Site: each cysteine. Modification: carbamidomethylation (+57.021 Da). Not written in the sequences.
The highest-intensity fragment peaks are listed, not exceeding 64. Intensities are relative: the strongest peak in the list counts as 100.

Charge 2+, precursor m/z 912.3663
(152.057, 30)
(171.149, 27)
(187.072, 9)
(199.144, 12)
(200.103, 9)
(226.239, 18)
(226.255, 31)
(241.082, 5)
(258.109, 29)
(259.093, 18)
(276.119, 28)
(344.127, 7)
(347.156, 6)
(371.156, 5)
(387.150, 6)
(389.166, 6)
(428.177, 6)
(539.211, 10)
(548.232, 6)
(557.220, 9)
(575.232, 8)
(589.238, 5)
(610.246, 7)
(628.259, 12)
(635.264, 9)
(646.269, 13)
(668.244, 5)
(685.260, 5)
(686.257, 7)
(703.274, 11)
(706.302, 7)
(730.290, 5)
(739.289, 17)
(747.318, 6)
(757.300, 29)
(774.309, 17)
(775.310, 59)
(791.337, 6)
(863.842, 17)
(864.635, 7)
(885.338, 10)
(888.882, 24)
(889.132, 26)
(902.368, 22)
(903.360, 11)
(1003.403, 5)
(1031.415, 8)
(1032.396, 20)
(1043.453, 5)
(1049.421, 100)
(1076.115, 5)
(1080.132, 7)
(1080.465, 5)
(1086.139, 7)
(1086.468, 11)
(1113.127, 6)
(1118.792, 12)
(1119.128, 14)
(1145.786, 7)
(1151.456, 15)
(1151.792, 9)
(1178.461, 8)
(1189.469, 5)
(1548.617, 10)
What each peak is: 276.119 is y2 +QE | 347.156 is y3 +A | 548.232 is y5 +SN | 635.264 is y6 +S | 706.302 is y7 +A | 1049.421 is y10 +PMD | 1178.461 is y11 +E | 187.072 is b2 +GE | 258.109 is b3 +A | 575.232 is b6 +STE | 646.269 is b7 +A | 775.310 is b8 +E | 1003.403 is b10 +PM | 1189.469 is b12 +DA | 1548.617 is b16 | 259.093 is y2-NH3 | 1031.415 is y10-H2O | 1032.396 is y10-NH3 | 428.177 is b5-H2O | 557.220 is b6-H2O | 628.259 is b7-H2O | 757.300 is b8-H2O | 747.318 is a8 | 903.360 is p-H2O++ | 200.103 is int AQ | 344.127 is int PMD | 389.166 is int EAST
Best hit: GEASTEAEPMDASSNAQE (prob. 99%)
PTMs: none
Formula: C70H110N20O35S
Calculated mass: 1822.7163 Da
Mass error: +0.9 ppm
Intensity explained: 50%
Cleavages seen: 11 of 17
Observed mass: 1822.718 Da
Residues whose order the peaks leave open: G1-E2, S4-E6, P9-M10, S14-N15, Q17-E18

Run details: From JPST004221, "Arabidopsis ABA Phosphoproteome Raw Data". Organism(s): Arabidopsis thaliana. Sample conditions: strain: Col-0; genotype: wild type; material: root; treatment: abscisic acid (ABA); dose: 50 µM; time: 0 min; extract: phosphopeptide enrichment (HAMMOC). Protease used: trypsin. Mass spectrometer Q Exactive, fragmentation HCD.